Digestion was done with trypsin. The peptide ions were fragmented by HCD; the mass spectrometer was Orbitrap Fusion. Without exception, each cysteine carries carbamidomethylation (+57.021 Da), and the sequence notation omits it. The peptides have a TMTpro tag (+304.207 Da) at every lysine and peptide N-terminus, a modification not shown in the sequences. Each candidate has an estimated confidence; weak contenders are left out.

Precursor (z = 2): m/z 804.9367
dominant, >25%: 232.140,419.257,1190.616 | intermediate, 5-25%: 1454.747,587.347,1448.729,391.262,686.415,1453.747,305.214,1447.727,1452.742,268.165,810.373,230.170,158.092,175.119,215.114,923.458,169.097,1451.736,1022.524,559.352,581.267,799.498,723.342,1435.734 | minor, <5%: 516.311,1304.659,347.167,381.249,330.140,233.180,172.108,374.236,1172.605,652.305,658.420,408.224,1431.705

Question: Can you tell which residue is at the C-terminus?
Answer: Arginine, written R.

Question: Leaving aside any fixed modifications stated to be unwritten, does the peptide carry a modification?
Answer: No, none to report.

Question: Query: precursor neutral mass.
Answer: Neutral mass: 1607.859 Da; formula: (m/z − 1.00728) × 2.

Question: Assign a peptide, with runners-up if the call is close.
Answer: NPAVLSAASFDGR
Estimated confidence: high

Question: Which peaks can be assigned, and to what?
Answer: y1-NH3 at 158.092 | int(PA) at 169.097 | y1 at 175.119 | y2-NH3 at 215.114 | y2 at 232.140 | int(PAV) at 268.165 | intact tag at 305.214 | y3-NH3 at 330.140 | y3 at 347.167 | int(PAVL) at 381.249 | a1 at 391.262 | b1 at 419.257 | b2 at 516.311 | a3 at 559.352 | y5 at 581.267 | b3 at 587.347 | y6 at 652.305 | a4 at 658.420 | b4 at 686.415 | y7 at 723.342 | b5 at 799.498 | y8 at 810.373 | y9 at 923.458 | y10 at 1022.524 | y12-H2O at 1172.605 | y12 at 1190.616

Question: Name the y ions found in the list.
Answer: y1, y2, y3, y5, y6, y7, y8, y9, y10 and y12.

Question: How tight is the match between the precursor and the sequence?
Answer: The theoretical m/z is 804.9369, which gives an error of -0.2 ppm.